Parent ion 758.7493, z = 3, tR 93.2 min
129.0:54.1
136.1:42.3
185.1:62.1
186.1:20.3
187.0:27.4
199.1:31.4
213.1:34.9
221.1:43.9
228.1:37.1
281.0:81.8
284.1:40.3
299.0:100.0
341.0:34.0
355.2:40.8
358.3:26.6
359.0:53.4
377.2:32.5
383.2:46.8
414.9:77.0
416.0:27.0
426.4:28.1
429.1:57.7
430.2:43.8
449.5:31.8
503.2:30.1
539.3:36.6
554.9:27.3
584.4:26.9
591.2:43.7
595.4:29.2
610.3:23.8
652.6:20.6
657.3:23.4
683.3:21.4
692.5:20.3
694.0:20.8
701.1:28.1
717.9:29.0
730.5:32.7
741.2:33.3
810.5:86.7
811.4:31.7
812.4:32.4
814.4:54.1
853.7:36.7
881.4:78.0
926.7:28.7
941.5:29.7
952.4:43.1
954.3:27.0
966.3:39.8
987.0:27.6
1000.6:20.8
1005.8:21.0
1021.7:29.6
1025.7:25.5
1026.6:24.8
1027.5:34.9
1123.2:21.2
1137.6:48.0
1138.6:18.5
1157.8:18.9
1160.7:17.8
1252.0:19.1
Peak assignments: y1-H2O (129.0), a2 (185.1), b2 (213.1), y7++ or y3-H2O (377.2), y5 (539.3), b6 (595.4), y14++ (683.3), y15-H2O++ (717.9), y8 (810.5), y8 iso1 (811.4), b17++ (812.4), y9 (881.4), y10 (952.4), y12 or b11 (1137.6)
Match: VLPSVVVQSDIGQAAGTLGSFTK
Posterior probability: 99%
Modified residues: none
Calculated mass: 2273.2267 Da
Share of listed intensity explained: 27%
Bond coverage: 8 of 22
Source protein: Sperm-associated antigen 5 (spag5.L, A0A1L8HD59)
Protein's organism: Xenopus laevis
Order taken from the database: V1-L2, P3-V6, V7-S9, D10-Q13, G16-T17, G19-K23

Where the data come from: The sample was sourced from Xenopus laevis. Sample details: material: egg extract; extract: biotinylated H3.3 N-terminal tail peptide pull-down, streptavidin beads. Enzymatic digestion was performed using trypsin. Instrument used: Orbitrap Fusion. Fragmentation used: HCD. Fragment m/z values are accurate only to about 0.5.